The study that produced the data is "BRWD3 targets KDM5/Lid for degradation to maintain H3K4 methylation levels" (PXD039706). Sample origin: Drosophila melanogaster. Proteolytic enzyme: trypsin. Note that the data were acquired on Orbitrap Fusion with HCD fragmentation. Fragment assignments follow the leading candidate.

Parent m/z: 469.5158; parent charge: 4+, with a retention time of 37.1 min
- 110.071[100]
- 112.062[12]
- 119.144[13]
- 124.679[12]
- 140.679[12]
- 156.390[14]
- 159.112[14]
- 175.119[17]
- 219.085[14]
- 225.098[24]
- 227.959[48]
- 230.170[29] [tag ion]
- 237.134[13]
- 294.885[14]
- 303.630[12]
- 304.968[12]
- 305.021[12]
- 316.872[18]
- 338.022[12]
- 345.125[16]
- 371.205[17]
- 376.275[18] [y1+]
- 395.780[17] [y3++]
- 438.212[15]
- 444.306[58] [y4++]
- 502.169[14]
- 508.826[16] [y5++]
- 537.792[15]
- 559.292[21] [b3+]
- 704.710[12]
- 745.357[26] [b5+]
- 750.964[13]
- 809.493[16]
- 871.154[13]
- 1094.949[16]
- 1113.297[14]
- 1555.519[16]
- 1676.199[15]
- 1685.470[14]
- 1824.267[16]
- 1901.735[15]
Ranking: {"[+229.1629]-EAEGENEPGK[+229.1629]K[+229.1629]": "high"}
Modifications: a TMT 6/10/11-plex tag on the N-terminus, a TMT 6/10/11-plex tag on K10 and a TMT 6/10/11-plex tag on K11; Calculated monoisotopic mass: 1874.0354 Da; Mass error: -0.7 ppm; Share of listed intensity explained: 23%; Bonds covered: 6 of 10; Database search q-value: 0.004; Protein match: Ribosome biogenesis regulatory protein (CG32409, A0APD6); Protein positions: 173-183; Neutral mass: 1874.034 Da; Residues the ladder does not order: E1-E3, G4-E5, G9-K10